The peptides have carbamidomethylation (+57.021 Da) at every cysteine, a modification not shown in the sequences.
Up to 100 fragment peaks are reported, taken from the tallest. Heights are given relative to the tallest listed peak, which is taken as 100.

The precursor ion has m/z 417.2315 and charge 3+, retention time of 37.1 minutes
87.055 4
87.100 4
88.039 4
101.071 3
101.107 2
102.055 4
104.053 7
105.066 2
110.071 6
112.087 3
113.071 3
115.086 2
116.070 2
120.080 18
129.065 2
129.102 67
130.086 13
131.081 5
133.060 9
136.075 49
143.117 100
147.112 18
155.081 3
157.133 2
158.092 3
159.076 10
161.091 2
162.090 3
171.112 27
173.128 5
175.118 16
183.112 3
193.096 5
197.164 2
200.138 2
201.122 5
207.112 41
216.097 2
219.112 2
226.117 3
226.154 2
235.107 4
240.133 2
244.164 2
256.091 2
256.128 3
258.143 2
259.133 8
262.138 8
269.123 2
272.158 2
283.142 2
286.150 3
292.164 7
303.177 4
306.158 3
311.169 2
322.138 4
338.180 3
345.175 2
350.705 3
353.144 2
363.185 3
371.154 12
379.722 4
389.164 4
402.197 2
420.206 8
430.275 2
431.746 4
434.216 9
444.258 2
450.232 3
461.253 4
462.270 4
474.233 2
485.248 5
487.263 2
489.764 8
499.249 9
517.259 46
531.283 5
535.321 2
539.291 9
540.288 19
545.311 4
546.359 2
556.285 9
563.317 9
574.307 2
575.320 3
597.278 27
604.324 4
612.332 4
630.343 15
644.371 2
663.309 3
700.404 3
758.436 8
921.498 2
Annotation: y1+ = 147.11, y2+ = 262.14, y3+ = 363.19, y4+ = 420.21, y5+ = 517.26, y5++ = 259.13, y6+ = 630.34, y7+ = 758.44, y7++ = 379.72, y8+ = 921.50, y8++ = 461.25, y9++ = 489.76, y10++ = 540.29, b2+ = 171.11, b3+ = 272.16, y1-H2O+ = 129.10, y1-NH3+ = 130.09, y3-H2O+ = 345.18, y4-H2O+ = 402.20, y5-H2O+ = 499.25, y6-H2O+ = 612.33, y10-H2O++ = 531.28, b4-H2O+ = 311.17, b5-H2O+ = 474.23, a2+ = 143.12, a3+ = 244.16, int TG-CO = 131.08, int PG = 155.08, int TG = 159.08, int VT-CO = 173.13, int VT-H2O = 183.11, int VT = 201.12, int VTG-H2O = 240.13, int PGT = 256.13, int VTG = 258.14, int YK = 292.16, int TGY = 322.14, int PGTD = 371.15, int TGYK = 450.23, int GYKL = 462.27, immonium D = 88.04, immonium K = 101.11, immonium Y = 136.08
Putative peptide: AVTGYKLPGTDK
Confidence: near certain
Modifications: none; Theoretical neutral mass: 1248.6714 Da; Error: +1.0 ppm; Explained intensity: 64%; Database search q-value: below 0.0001; Protein match: Desmoplakin b (LOC115591463, A0A671W225); Observed mass: 1248.673 Da

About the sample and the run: This sample is of Sparus aurata origin. Experimental condition: material: skin mucus; treatment: hypoxia. Proteins were digested with trypsin. Acquired on Q Exactive.